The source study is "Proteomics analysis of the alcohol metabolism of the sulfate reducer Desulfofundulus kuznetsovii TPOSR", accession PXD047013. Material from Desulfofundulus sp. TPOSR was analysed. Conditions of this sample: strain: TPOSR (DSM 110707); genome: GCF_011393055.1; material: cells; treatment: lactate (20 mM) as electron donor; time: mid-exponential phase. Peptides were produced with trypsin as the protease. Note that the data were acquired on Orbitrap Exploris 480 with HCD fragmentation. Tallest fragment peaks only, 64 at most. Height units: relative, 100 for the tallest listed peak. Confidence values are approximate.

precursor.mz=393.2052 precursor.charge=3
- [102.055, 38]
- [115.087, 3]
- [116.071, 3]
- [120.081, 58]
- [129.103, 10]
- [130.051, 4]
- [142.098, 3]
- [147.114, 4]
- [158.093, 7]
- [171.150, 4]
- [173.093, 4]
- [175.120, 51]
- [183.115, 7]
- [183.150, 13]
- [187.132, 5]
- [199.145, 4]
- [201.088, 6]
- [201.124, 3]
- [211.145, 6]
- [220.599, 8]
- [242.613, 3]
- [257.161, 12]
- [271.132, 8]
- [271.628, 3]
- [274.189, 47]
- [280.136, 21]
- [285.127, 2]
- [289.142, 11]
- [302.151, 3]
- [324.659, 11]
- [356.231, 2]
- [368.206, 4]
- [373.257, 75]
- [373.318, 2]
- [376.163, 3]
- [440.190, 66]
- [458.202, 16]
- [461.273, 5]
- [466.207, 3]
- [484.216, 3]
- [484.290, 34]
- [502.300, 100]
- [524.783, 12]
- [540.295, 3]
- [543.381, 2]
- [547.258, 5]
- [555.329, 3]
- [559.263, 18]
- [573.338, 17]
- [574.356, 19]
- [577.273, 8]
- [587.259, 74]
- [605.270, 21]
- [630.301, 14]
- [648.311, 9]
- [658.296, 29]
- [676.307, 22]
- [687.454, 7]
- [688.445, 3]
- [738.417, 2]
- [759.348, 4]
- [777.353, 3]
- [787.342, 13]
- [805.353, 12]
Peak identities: a1 (102.055); F immonium (120.081); y1-NH3 (158.093); int(VV-CO) (171.150); int(AE-CO) (173.093); y1 (175.120); y3++ (187.132); int(VV) (199.145); int(AE) (201.088); b4-H2O++ (220.599); y2-NH3 (257.161); y2 (274.189); y3-NH3 (356.231); y3 (373.257); b4-H2O (440.190); b4 (458.202); y4-H2O (484.290); y4 (502.300); y9++ (524.783); y5-H2O (555.329); y5 (573.338); a5 (577.273); b5-H2O (587.259); b5 (605.270); a6 (648.311); b6-H2O (658.296); b6 (676.307); a7 (777.353); b7-H2O (787.342); b7 (805.353)
Top hit: EGRDFAEVVR [near certain, 99%]
Modifications: none | Chemical formula: C50H80N16O17 | Mass error: +4.3 ppm | Intensity explained: 78% | Order taken from the database: G2-D4